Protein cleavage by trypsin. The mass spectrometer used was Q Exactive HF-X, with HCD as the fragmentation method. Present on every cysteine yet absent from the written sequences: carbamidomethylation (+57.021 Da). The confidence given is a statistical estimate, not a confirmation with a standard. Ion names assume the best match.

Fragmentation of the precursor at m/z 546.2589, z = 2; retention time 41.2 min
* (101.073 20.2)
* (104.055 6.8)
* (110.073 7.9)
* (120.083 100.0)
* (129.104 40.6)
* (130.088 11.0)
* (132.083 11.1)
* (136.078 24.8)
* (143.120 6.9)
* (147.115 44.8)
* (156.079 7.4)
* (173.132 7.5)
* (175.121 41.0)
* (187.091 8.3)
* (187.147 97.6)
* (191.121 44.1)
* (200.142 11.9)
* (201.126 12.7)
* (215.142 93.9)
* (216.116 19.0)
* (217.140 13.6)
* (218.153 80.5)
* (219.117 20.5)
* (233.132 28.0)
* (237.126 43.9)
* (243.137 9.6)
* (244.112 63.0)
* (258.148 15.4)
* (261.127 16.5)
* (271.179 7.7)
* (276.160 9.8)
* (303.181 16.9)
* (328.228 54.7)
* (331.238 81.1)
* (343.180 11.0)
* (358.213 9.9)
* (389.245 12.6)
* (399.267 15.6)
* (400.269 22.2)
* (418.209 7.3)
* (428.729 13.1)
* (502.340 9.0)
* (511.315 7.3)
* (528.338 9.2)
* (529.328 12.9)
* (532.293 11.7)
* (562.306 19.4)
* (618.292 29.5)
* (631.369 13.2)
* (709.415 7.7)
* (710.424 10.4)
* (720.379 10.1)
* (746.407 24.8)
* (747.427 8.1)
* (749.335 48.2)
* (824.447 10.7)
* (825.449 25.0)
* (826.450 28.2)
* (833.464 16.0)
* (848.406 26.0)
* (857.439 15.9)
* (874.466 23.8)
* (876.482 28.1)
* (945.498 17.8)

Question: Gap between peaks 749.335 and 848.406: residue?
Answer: The observed gap, 99.071, agrees with the residue mass of valine (V), 99.068.

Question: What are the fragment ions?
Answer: y1 175.121, y3 303.181, y4 418.209, y6 618.292, y7 749.335, y8 848.406, b2 244.112, b3 343.180, a2 216.116, Imm-M 104.055

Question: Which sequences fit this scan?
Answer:
- GWVMAEDAGR (prob. 99%)
Apparently also in the isolation window: FAQDELLEK (2+), giving y1 147.115, b2 219.117, y2 276.160, y3 389.245, y6 746.407, y7 874.466, y8 945.498